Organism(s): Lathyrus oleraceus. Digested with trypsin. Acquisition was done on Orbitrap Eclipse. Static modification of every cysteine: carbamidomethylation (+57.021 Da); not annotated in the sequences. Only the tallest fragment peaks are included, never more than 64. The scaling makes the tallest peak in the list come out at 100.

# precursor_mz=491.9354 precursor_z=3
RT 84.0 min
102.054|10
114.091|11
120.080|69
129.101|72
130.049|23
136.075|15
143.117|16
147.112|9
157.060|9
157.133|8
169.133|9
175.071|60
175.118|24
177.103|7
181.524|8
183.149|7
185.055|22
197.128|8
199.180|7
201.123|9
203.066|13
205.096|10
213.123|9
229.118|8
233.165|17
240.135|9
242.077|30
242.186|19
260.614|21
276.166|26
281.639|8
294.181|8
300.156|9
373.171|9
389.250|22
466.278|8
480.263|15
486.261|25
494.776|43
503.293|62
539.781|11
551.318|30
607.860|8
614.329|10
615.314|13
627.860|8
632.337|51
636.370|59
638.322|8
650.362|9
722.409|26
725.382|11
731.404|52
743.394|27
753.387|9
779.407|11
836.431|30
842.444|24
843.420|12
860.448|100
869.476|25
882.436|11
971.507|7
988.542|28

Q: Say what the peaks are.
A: y1 +R (175.12), y2 +T (276.17), y3 +L (389.25), y4 +N (503.29), y5 +E (632.34), y6 +V (731.40), y7 +E (860.45), y8 +K (988.54), y8++ (494.78), y9++ +L (551.32), y10++ +L (607.86), y11++ +G (636.37), b2 +DS (203.07), b4 +GL (373.17), b5 +L (486.26), b7 +KE (743.39), b9 +VE (971.51), y5-H2O (614.33), y5-NH3 (615.31), y7-H2O (842.44), y7-NH3 (843.42), y11-NH3++ (627.86), b2-H2O (185.06), b3-H2O (242.08), b7-H2O (725.38), a2 (175.07), int EV-CO (201.12), int EV (229.12), int LK (242.19), imm(E) (102.05)

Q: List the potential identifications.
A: DSGLLKEVENLTR (very high)

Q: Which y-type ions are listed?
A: y1, y2, y3, y4, y5, y6, y7, y8, y9, y10 and y11.